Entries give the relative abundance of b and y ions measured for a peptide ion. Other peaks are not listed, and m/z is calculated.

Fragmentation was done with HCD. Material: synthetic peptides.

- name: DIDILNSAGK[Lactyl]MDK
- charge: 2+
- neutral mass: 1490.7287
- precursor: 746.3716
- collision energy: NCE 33
#Peak m/z	Intensity [%]	ion
147.113	37	y1+
229.118	87	b2+
344.145	100	b3+
393.180	21	y3+
457.229	17	b4+
593.296	11	y4+
615.805	27	b11++
650.318	22	y5+
673.319	14	b12++
721.355	11	y6+
808.387	17	y7+
922.430	22	y8+
1035.514	21	y9+
1148.598	27	y10+

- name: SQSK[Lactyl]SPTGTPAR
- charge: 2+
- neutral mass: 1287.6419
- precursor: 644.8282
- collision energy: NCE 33
#Peak m/z	Intensity [%]	ion
175.119	7	y1+
216.098	37	b2+
303.130	10	b3+
343.209	23	y3+
350.193	2	y7++
393.709	3	y8++
444.257	4	y4+
501.278	11	y5+
503.246	3	b4+
602.326	8	y6+
699.378	100	y7+
786.410	84	y8+
986.527	22	y9+
1073.559	71	y10+

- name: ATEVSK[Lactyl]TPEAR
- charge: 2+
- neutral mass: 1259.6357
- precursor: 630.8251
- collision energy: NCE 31
#Peak m/z	Intensity [%]	ion
173.092	17	b2+
175.119	100	y1+
246.156	22	y2+
302.135	36	b3+
375.199	3	y3+
387.211	21	y6++
401.203	12	b4+
472.251	28	y4+
488.235	1	b5+
573.299	47	y5+
595.307	13	y10++
773.415	14	y6+
789.399	6	b7+
860.447	74	y7+
886.452	24	b8+
959.516	31	y8+
1015.494	2	b9+
1086.531	11	b10+
1088.558	11	y9+

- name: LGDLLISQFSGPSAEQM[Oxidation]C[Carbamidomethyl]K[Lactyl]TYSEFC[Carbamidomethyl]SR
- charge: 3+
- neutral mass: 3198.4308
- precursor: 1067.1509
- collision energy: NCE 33
#Peak m/z	Intensity [%]	ion
171.113	35	b2+
175.119	26	y1+
262.151	14	y2+
286.140	100	b3+
399.224	41	b4+
512.308	26	b5+
625.392	10	b6+

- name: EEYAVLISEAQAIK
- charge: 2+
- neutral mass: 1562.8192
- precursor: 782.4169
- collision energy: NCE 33
#Peak m/z	Intensity [%]	ion
147.113	15	y1+
259.092	62	b2+
260.197	9	y2+
331.234	16	y3+
422.156	35	b3+
459.293	14	y4+
493.193	26	b4+
530.330	24	y5+
592.261	17	b5+
659.372	11	y6+
705.345	7	b6+
746.404	86	y7+
859.488	73	y8+
905.461	3	b8+
972.572	100	y9+
1071.641	47	y10+
1142.678	20	y11+
1305.741	9	y12+

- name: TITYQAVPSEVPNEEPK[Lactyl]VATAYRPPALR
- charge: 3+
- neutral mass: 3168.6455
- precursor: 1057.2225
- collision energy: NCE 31
#Peak m/z	Intensity [%]	ion
175.119	4	y1+
215.139	2	b2+
316.187	5	b3+
479.250	1	b4+
522.801	1	y9++
553.346	1	y5+
558.320	1	y10++
607.309	1	b5+
607.854	1	y11++
678.346	4	b6+
756.438	2	y13++
777.414	3	b7+
820.960	2	y14++
885.481	1	y15++
943.547	1	y8+
961.499	1	b9+
978.483	1	b17++
991.029	11	y17++
1040.563	5	y18++
1105.084	1	y19++
1148.600	3	y20++
1149.579	1	b21++
1189.610	1	b11+
1197.127	100	y21++
1246.661	8	y22++
1282.179	6	y23++
1427.740	1	y25++
1478.264	1	y26++
1511.869	1	y13+